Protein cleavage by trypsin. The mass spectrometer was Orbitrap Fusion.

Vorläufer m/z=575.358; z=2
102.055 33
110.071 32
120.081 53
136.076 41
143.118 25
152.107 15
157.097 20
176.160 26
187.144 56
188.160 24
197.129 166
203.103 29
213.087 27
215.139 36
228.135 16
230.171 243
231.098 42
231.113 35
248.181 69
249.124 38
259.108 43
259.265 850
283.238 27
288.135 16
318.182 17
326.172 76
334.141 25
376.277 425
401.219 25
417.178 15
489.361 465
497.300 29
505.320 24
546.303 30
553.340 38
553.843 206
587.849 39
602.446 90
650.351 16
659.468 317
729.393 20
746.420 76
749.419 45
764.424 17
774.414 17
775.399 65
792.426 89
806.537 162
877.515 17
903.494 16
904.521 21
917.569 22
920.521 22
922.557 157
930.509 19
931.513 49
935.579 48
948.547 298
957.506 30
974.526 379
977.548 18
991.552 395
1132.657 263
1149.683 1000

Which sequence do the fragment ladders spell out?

Precursor m/z 575.358 at 2+ works out to 1148.701 Da neutral mass.

y-ion ladder, read starting at the C-terminus, from H2O plus a proton (19.018):
y1 376.277: +357.259 = K(+229.16)
y2 489.361: +113.084 = L/I
y3 602.446: +113.085 = L/I
y4 659.468: +57.022 = G
y5 806.537: +147.069 = F
y6 935.579: +129.042 = E
MH+ minus the last y ion: 214.13 = a gap, perhaps L/I + T

From these steps alone: {214.13}EFGLLK(tmt). L = Leu or Ile.

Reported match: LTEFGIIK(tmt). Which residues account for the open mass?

214.13: LT, 214.132 by calculation
Its calculated mass is 1148.701 Da, and the precursor gives 1148.701.

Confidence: very strong, 99%
Assignments: 102.055: immonium E; 120.081: immonium F; 187.144: a(2); 197.129: b(2)-H2O; 215.139: b(2); 230.171: cleaved tag; 318.182: int(FGI); 326.172: b(3)-H2O; 334.141: int(EFG); 376.277: y(1); 489.361: y(2); 602.446: y(3); 659.468: y(4); 806.537: y(5); 917.569: y(6)-H2O; 935.579: y(6)